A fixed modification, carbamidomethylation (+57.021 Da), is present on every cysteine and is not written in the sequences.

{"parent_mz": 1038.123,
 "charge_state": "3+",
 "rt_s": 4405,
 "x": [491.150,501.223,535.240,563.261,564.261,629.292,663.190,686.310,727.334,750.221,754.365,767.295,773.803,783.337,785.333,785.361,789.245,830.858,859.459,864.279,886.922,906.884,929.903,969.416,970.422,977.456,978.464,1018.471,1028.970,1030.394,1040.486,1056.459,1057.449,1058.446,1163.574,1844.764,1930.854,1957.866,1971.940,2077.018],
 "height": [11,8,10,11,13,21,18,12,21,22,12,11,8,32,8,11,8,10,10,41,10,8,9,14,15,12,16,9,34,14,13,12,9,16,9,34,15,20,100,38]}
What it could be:
1. DSCQGDSGGPVVSNGELQGIVSWGYGCAQK (90%)
Mods: only the fixed ones
Formula: C129H198N38O48S2
Backbone bonds with an ion: 10 of 29
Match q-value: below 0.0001
Protein match: Trypsin-2 (PRSS2, P07478)
Neutral mass: 3111.347 Da
Residues whose order the peaks leave open: D1-Q4, G5-G9, P10-V12, S13-L17, Q18-G19, G24-Y25, G26-K30
Identified fragments:
y5	563.261
y7	783.337
y8	969.416
y9	1056.459
y13(2+)	727.334
y18(2+)	977.456
b4	491.150
b9	864.279
b19	1844.764
b20	1957.866
y19-17(2+)	1018.471
b8-18	789.245
y8 M+1	970.422

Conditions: Protease for the digest: trypsin.